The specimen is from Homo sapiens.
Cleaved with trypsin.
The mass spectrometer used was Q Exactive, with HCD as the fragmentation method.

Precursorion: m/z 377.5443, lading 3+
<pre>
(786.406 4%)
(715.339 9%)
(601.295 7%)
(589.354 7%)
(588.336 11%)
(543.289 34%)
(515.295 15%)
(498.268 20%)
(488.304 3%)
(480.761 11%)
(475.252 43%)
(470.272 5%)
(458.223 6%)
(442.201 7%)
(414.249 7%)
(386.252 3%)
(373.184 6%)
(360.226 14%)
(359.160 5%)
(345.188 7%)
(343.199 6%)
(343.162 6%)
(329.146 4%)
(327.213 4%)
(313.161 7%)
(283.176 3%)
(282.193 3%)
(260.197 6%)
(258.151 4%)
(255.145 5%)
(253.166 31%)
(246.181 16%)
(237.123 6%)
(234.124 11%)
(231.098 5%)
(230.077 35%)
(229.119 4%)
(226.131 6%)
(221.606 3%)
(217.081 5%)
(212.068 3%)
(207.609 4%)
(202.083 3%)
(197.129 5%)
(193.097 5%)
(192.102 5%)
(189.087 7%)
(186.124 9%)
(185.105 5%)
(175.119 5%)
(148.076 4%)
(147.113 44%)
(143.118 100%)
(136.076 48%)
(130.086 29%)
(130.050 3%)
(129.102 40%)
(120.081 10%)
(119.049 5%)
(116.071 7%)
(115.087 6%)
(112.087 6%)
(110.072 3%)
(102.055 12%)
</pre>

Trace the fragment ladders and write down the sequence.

Given a precursor m/z of 377.5443 and a charge of 3+, the neutral mass equals 1129.611 Da.

Reading the y ions from the C-terminus, with water plus a proton (19.018) as the start:
y1 147.113: +128.095 = K
y2 246.181: +99.068 = V
y3 360.226: +114.045 = N
y4 475.252: +115.026 = D
y5 588.336: +113.084 = L/I
Remaining mass between the last y ion and MH+: 542.28 = a gap that this step does not resolve

b ladder as read from the N-terminus, with a proton (1.007) as the base:
b(n) 327.213: +326.206 = a gap that this step does not resolve
b(n) 414.249: +87.036 = S
b(n) 543.289: +129.040 = E

Result: [gap 326.206]SELDNVK, incomplete where a mass is shown. Mass does not tell L from I, so L stands for either.

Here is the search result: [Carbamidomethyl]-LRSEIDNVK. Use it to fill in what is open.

The gap of 326.206 is [Carbamidomethyl]-LR, calculated 326.207.
Total: 1129.609 Da calculated, 1129.611 Da from the precursor.

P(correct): 0.85
Peak annotations: 143.118 -> a1, 147.113 -> y1, 475.252 -> y4, 129.102 -> y1-H2O, 230.077 -> int. DN, 543.289 -> b4, 130.086 -> y1-NH3, 246.181 -> y2, 515.295 -> a4, 360.226 -> y3, 102.055 -> Imm-E, 480.761 -> y8++, 588.336 -> y5, 189.087 -> int. SE-CO, 414.249 -> b3, 112.087 -> Imm-R-NH3, 343.162 -> int. IDN, 458.223 -> y4-NH3, 373.184 -> int. RSE, 343.199 -> y3-NH3, 217.081 -> int. SE, 229.119 -> int. ID, 329.146 -> int. DNV, 786.406 -> y7-H2O, 327.213 -> b2, 202.083 -> int. DN-CO, 386.252 -> a3